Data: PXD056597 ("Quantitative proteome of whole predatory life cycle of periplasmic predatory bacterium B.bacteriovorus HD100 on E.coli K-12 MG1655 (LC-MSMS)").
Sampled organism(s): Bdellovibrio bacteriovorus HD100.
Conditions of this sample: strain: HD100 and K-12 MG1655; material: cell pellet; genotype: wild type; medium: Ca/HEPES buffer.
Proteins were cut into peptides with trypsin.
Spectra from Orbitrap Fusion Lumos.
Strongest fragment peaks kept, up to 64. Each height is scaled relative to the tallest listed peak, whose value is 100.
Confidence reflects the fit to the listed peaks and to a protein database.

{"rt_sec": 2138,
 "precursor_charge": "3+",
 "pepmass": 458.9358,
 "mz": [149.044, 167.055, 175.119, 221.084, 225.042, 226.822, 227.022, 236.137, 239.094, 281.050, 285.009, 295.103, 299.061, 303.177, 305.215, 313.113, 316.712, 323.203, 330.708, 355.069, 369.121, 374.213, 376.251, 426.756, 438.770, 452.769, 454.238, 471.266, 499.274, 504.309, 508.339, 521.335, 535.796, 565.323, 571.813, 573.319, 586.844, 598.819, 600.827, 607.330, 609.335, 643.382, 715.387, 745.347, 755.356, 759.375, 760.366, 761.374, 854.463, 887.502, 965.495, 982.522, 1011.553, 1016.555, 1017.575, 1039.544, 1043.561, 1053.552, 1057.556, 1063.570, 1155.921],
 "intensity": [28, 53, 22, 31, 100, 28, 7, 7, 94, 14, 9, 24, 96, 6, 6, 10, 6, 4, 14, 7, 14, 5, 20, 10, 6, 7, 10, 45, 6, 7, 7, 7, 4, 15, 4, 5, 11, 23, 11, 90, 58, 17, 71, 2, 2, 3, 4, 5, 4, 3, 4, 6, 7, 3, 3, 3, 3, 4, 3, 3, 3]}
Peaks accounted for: y1 +R = 175.12 | y3 +GA = 303.18 | y4 +A = 374.21 | y5 +P = 471.27 | y5++ = 236.14 | y7 +PF = 715.39 | b1 +[TMTpro]-A = 376.25 | b2 +Q = 504.31 | b3++ +R = 330.71 | b5++ +PF = 452.77 | b8++ +PAG = 565.32 | y5-NH3 = 454.24 | y8-NH3 = 854.46 | y9-NH3 = 982.52 | b3-NH3 = 643.38 | b5-NH3 = 887.50 | cleaved tag = 305.22
Match: [TMTpro]-AQRPFPAGAR
Probability correct: 99%
Molecular formula: C55[13C]7H100N18[15N]2O15; Error: +0.2 ppm; Intensity explained: 24%; Backbone bonds with an ion: 8 of 9; Protein: Putative lipoprotein (Bd0296, Q6MR05); Protein's organism: Bdellovibrio bacteriovorus; Order taken from the database: P4-F5